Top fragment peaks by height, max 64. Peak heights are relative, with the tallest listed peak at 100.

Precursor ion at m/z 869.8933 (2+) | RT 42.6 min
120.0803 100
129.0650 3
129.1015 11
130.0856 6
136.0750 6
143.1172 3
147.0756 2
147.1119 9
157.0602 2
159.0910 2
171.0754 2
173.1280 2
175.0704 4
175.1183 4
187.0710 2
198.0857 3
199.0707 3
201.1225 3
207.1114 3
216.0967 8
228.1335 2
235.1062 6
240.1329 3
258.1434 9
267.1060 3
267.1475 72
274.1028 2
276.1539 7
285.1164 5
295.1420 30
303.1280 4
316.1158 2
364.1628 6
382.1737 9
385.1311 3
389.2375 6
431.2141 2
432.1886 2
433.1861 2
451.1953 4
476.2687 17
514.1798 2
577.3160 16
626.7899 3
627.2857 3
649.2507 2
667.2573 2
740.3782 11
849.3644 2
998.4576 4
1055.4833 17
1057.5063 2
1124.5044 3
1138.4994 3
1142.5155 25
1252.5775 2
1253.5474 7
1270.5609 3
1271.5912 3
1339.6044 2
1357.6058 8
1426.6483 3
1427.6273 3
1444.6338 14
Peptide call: FFSSQSGEEYTSLEK
Est. probability: 99%
Competing matches: none in contention
Modified residues: none | Molecular formula: C77H111N17O29 | Precursor mass error: -0.8 ppm | Share of listed intensity explained: 89% | Bonds covered: 12 of 14 | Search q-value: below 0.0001 | Protein match: Heat shock protein Hsp90 (HSP90, B7GEF7) | Position in protein: 484-498 | Precursor neutral mass: 1737.772 Da | Stretches of unproven order: none
Peak annotations: 147.11 is y1 +K | 276.15 is y2 +E | 389.24 is y3 +L | 476.27 is y4 +S | 577.32 is y5 +T | 740.38 is y6 +Y | 998.46 is y8 +EE | 1055.48 is y9 +G | 1142.52 is y10 +S | 1270.56 is y11 +Q | 1357.61 is y12 +S | 1444.63 is y13 +S | 295.14 is b2 +FF | 382.17 is b3 +S | 129.10 is y1-H2O | 130.09 is y1-NH3 | 258.14 is y2-H2O | 1124.50 is y10-H2O | 1253.55 is y11-NH3 | 626.79 is y11-H2O++ | 1339.60 is y12-H2O | 364.16 is b3-H2O | 451.20 is b4-H2O | 267.15 is a2 | 147.08 is int. SS-CO | 157.06 is int. SS-H2O | 173.13 is int. SL-CO | 175.07 is int. SS | 187.07 is int. GE | 198.09 is int. SQ-H2O | 201.12 is int. SL | 207.11 is int. FS-CO | 216.10 is int. SQ | 235.11 is int. FS | 274.10 is int. SGE | 285.12 is int. SSQ-H2O | 303.13 is int. SSQ | 431.21 is int. TSLE | 120.08 is Imm-F | 136.08 is Imm-Y | 627.29 is y11-H2O++ M+1

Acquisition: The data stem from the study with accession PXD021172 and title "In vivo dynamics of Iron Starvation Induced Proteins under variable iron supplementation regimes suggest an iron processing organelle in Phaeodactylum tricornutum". The sample under study is from Phaeodactylum tricornutum. Recorded for this sample: material: cells. The sample was digested using trypsin. Which instrument? Q Exactive Plus.